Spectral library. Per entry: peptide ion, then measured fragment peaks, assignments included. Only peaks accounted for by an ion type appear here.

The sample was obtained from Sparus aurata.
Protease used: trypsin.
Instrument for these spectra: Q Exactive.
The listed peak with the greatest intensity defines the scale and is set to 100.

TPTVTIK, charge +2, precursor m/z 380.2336
70.07 ... 100 = imm. P
72.08 ... 9 = imm. V
74.06 ... 51 = a1
84.08 ... 19 = imm. K-NH3
86.10 ... 34 = imm. L/I
129.10 ... 27 = y1-H2O
130.09 ... 19 = y1-NH3
147.11 ... 37 = y1
171.11 ... 27 = a2
173.13 ... 5 = internal TV-CO
181.10 ... 5 = b2-H2O
187.14 ... 4 = internal TI-CO
199.11 ... 16 = b2
201.12 ... 6 = internal TV
215.14 ... 2 = internal TI
242.19 ... 3 = y2-H2O
260.20 ... 21 = y2
280.16 ... 4 = internal PTV-H2O
284.16 ... 5 = internal TVT-H2O
298.17 ... 3 = internal PTV
302.17 ... 6 = internal TVT
320.70 ... 2 = y6-H2O 2+
329.71 ... 62 = y6 2+
361.24 ... 13 = y3
371.23 ... 3 = parent-H2O 2+
399.22 ... 6 = b4
460.31 ... 8 = y4
482.26 ... 2 = b5-H2O
561.36 ... 21 = y5
658.41 ... 7 = y6
Assignment confidence: confident, 99%

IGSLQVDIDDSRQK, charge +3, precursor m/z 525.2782
129.10 ... 36 = y1-H2O
147.11 ... 56 = y1
171.11 ... 66 = b2
518.31 ... 49 = y4
593.79 ... 37 = y10-NH3 2+
633.33 ... 48 = y5
748.36 ... 51 = y6
861.45 ... 42 = y7
976.47 ... 100 = y8
1075.54 ... 87 = y9
Assignment confidence: confident, 99%

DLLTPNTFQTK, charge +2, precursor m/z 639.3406
101.07 ... 14 = imm. Q
120.08 ... 14 = imm. F
129.10 ... 12 = y1-H2O
147.11 ... 9 = y1
201.12 ... 100 = a2
215.14 ... 21 = internal LT
229.12 ... 90 = b2
342.20 ... 20 = b3
516.28 ... 10 = y9-H2O 2+
523.29 ... 15 = y4
630.33 ... 11 = parent-H2O 2+
738.38 ... 11 = y6
818.40 ... 15 = y7-NH3
835.43 ... 86 = y7
936.47 ... 34 = y8
Assignment confidence: confident, 99%

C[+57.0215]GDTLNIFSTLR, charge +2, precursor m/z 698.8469
120.08 ... 100 = imm. F
133.04 ... 22 = a1
158.09 ... 13 = y1-NH3
175.12 ... 38 = y1
218.06 ... 20 = b2
333.08 ... 32 = b3
434.13 ... 11 = b4
476.28 ... 16 = y4
623.35 ... 44 = y5
736.43 ... 21 = y6
850.47 ... 48 = y7
963.56 ... 24 = y8
1064.61 ... 13 = y9
Assignment confidence: confident, 99%